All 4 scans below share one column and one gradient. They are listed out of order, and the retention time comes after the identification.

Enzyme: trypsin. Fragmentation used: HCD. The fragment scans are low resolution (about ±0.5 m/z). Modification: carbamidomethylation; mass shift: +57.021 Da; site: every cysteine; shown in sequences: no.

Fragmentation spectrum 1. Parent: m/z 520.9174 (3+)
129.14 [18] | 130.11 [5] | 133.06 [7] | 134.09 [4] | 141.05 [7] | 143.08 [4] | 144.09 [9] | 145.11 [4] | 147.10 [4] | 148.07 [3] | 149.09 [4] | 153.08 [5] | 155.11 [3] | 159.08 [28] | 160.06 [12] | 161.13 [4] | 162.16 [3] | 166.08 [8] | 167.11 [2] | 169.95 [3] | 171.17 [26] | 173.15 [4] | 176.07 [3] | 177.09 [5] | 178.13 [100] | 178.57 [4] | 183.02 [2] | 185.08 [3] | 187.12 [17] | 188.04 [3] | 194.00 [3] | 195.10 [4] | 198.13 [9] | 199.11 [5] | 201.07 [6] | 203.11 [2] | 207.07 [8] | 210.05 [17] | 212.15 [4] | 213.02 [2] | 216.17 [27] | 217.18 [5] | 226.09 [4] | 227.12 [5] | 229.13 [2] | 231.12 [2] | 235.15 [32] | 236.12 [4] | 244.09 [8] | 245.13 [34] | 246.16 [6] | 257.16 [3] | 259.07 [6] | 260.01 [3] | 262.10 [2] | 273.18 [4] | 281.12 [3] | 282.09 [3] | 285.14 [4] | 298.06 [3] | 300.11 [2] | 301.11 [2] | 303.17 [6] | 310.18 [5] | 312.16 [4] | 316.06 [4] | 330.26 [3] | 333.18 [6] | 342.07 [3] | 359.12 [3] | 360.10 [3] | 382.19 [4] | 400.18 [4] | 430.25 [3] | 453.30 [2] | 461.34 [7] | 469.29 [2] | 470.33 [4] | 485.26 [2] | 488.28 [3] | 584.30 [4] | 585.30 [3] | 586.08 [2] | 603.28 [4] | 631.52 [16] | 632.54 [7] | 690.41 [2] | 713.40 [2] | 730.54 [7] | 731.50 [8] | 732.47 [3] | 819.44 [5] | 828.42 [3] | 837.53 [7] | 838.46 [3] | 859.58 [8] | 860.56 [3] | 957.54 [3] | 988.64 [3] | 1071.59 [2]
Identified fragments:
y1-H2O: 129.14
y1: 147.10
a2: 159.08
b2: 187.12
a3: 216.17
b3: 244.09
y3: 333.18
y4: 461.34
y6: 631.52
y6 iso1: 632.54
y7: 730.54
y8: 859.58
y8 iso1: 860.56
y9: 988.64
Sequence: DAGEEAEEVGLKGEK (very strong)
Elution time: 35.7 minutes

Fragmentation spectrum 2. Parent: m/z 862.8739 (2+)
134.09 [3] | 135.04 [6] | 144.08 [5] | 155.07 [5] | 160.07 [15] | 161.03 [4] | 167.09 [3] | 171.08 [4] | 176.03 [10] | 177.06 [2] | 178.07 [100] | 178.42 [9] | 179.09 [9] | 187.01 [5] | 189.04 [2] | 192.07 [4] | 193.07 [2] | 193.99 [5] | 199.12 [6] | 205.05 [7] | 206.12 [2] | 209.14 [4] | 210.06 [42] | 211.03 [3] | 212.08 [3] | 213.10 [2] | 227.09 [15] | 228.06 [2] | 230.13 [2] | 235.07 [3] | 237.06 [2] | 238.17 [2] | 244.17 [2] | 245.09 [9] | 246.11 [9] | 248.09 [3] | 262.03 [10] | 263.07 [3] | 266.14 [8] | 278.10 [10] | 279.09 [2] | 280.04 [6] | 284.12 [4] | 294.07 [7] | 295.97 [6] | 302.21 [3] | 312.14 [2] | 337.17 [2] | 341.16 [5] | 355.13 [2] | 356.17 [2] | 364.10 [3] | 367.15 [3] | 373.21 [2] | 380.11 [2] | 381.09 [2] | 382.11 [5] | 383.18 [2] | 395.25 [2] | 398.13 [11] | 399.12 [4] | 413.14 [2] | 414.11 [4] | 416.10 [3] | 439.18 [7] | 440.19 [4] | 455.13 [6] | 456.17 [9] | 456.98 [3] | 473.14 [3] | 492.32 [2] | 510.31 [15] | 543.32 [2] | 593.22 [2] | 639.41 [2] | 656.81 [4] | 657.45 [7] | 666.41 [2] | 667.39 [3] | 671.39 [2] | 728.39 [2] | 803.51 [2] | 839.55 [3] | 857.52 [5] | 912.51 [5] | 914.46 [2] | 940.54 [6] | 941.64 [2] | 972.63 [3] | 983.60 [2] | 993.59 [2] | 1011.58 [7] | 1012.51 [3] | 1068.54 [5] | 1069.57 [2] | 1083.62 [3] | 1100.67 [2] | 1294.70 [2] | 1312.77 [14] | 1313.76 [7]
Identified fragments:
b2: 187.01
y2-H2O: 227.09
y2: 245.09
b3-H2O: 266.14
y3: 302.21
y4: 373.21
b4-H2O: 395.25
y5 or b5: 510.31
y6-H2O: 639.41
y6: 657.45
y8-H2O: 839.55
y8: 857.52
y9: 972.63
b10: 1068.54
b10 iso1: 1069.57
y10-NH3: 1083.62
y10: 1100.67
y12-H2O: 1294.70
y12: 1312.77
y12 iso1: 1313.76
Sequence: EGPEPDQDSLFHAGPE (very strong)
Elution time: 56.1 minutes

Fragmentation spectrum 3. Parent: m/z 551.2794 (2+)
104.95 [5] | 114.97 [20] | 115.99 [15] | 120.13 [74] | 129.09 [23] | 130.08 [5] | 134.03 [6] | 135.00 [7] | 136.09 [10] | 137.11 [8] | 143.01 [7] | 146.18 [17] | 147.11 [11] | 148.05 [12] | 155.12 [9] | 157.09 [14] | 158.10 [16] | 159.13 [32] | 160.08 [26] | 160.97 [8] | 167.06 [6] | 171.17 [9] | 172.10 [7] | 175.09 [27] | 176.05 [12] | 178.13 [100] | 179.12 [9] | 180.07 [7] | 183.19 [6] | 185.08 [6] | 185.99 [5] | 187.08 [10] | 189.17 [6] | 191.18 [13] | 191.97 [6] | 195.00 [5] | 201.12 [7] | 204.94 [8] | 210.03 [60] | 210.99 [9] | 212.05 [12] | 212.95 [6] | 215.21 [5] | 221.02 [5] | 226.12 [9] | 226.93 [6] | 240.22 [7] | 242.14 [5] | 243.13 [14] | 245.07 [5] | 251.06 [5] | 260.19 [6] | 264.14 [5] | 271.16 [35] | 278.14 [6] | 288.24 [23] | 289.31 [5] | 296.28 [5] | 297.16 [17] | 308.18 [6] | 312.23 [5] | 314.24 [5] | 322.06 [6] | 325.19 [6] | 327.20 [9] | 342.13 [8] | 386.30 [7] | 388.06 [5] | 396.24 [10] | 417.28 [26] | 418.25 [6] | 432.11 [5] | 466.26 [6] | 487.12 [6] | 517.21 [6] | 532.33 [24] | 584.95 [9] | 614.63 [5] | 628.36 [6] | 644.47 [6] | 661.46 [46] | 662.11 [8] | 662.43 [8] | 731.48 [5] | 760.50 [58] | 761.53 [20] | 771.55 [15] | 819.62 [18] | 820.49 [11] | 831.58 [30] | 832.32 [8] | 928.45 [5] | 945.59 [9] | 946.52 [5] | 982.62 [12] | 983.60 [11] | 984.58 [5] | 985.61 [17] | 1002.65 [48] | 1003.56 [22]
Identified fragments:
a2: 129.09
b2: 157.09
y1-NH3: 158.10
y1: 175.09
a3: 243.13
b3: 271.16
y2: 288.24
a4: 314.24
b4-NH3: 325.19
b4: 342.13
y3: 417.28
y3 iso1: 418.25
y4: 532.33
y5: 661.46
y6: 760.50
y6 iso1: 761.53
y7: 831.58
y8-NH3: 928.45
y8: 945.59
y8 iso1: 946.52
y9-NH3: 985.61
y9: 1002.65
y9 iso1: 1003.56
Sequence: VGNAVEDELR (very strong)
Elution time: 39.0 minutes

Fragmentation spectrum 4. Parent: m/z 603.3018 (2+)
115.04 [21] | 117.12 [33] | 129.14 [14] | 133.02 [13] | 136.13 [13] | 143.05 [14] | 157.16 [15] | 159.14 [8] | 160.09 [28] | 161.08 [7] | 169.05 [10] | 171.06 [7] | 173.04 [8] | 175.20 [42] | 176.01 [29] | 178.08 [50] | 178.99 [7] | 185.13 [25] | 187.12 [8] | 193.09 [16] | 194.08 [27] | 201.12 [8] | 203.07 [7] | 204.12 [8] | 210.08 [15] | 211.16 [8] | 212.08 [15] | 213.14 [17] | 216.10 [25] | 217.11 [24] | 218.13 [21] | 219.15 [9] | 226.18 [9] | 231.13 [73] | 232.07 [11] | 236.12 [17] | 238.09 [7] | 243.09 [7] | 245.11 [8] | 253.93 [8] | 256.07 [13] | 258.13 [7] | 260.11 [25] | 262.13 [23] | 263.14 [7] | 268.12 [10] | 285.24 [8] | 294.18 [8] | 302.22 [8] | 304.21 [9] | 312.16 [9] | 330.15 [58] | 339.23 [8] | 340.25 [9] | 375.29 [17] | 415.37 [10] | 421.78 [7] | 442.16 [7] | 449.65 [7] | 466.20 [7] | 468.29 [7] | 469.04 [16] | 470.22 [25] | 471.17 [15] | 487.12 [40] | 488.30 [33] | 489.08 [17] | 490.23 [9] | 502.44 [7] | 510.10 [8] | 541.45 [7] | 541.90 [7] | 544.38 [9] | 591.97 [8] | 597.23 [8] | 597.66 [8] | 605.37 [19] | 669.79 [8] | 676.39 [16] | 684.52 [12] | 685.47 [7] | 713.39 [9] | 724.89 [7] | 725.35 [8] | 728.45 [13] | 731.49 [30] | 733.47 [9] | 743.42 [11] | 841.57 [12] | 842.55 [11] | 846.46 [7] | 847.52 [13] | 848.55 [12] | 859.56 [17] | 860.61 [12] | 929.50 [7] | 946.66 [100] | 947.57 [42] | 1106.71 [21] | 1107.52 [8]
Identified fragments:
y1-H2O: 157.16
y1: 175.20
b2: 260.11
y2: 262.13
y3: 375.29
y6: 731.49
y7-H2O: 841.57
y7: 859.56
y7 iso1: 860.61
y8-NH3: 929.50
y8: 946.66
y8 iso1: 947.57
y9: 1106.71
y9 iso1: 1107.52
Sequence: VCSQQDILSR (very strong)
Elution time: 34.7 minutes